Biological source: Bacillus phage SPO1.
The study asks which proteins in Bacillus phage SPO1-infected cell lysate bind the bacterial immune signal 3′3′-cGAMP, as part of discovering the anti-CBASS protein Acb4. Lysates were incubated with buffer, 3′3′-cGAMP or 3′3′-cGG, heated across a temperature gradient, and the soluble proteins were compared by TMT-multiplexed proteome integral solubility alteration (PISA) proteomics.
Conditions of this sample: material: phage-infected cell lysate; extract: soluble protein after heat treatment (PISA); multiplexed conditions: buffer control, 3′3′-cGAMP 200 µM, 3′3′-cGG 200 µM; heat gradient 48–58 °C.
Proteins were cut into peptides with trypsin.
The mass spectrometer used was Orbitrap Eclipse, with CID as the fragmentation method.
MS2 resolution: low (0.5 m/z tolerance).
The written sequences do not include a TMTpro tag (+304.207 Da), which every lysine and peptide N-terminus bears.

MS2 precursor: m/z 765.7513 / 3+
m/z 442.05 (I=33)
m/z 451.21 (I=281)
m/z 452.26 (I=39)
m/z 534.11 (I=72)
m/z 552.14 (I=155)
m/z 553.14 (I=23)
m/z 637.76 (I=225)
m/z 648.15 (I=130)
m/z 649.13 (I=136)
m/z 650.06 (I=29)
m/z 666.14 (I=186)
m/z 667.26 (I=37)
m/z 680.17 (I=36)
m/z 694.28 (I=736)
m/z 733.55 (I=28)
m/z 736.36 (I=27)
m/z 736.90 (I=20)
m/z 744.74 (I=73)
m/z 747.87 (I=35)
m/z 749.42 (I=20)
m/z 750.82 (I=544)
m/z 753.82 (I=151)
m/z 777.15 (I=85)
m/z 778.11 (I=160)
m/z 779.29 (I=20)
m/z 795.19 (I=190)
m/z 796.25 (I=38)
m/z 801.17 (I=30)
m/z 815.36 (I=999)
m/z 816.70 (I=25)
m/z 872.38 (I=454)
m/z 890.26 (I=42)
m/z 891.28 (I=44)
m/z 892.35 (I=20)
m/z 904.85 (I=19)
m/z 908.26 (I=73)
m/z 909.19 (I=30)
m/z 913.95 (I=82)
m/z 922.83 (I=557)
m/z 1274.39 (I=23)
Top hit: HPINYSEELLENTK, 0.99
PTMs: only the fixed ones; Formula: C90[13C]14H165N21[15N]4O32; Theoretical neutral mass: 2294.2404 Da; Mass error: -3.6 ppm; Intensity explained: 92%; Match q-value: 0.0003; Measured neutral mass: 2294.232 Da; Order not fixed by the main ion series: P2-E8
Ion assignments:
  451.21 y1 +K
  552.14 y2 +T
  666.14 y3 +N
  795.19 y4 +E
  908.26 y5 +L
  442.05 b1 +H
  1274.39 b8
  637.76 b8 2+
  694.28 b9 2+ +L
  750.82 b10 2+ +L
  815.36 b11 2+ +E
  872.38 b12 2+ +N
  922.83 b13 2+ +T
  534.11 y2-H2O
  648.15 y3-H2O
  649.13 y3-NH3
  777.15 y4-H2O
  778.11 y4-NH3
  890.26 y5-H2O
  891.28 y5-NH3
  913.95 b13-H2O 2+
  452.26 y1 isotope
  553.14 y2 isotope
  650.06 y3-NH3 isotope
  667.26 y3 isotope
  779.29 y4-NH3 isotope
  796.25 y4 isotope
  892.35 y5-NH3 isotope
  909.19 y5 isotope